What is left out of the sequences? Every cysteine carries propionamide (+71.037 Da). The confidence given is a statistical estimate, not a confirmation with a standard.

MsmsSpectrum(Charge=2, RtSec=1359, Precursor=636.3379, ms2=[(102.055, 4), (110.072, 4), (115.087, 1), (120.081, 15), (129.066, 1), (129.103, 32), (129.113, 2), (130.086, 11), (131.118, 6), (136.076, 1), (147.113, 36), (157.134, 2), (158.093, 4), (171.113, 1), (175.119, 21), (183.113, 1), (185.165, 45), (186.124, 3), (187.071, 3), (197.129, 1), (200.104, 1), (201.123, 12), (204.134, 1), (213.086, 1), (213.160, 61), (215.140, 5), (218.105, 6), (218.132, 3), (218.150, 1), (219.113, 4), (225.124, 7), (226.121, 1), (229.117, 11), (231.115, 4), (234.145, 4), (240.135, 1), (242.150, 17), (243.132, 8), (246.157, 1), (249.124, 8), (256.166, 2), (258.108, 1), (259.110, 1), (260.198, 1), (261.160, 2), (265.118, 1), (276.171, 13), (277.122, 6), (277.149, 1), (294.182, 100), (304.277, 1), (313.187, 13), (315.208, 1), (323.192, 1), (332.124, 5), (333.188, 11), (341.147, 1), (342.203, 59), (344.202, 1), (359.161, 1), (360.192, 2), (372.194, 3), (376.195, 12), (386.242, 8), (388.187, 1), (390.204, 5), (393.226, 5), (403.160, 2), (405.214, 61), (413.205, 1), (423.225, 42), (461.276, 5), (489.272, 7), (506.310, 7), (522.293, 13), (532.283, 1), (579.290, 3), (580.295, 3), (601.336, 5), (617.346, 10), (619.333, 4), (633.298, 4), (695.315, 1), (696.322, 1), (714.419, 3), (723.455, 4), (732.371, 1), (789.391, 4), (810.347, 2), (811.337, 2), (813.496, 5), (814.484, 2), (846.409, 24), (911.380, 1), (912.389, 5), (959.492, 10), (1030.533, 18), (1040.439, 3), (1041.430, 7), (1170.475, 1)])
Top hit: IQAIGGVNADGTR
Estimated confidence: secure
Modified residues: none | Elemental formula: C52H90N18O19 | Explained intensity: 17% | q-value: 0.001 | Residues whose order the peaks leave open: I1-Q2, N8-D10
Peak annotations: y1 +R 175.119, y2 +T 276.171, y3 +G 333.188, y6 +NAD 633.298, y7 +V 732.371, y8 +G 789.391, y9 +G 846.409, y10 +I 959.492, y11 +A 1030.533, b2 +IQ 242.150, b3 +A 313.187, y1-NH3 158.093, b2-NH3 225.124, imm. R 129.113

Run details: Peptides were produced with trypsin as the protease. Acquisition was done on Q Exactive.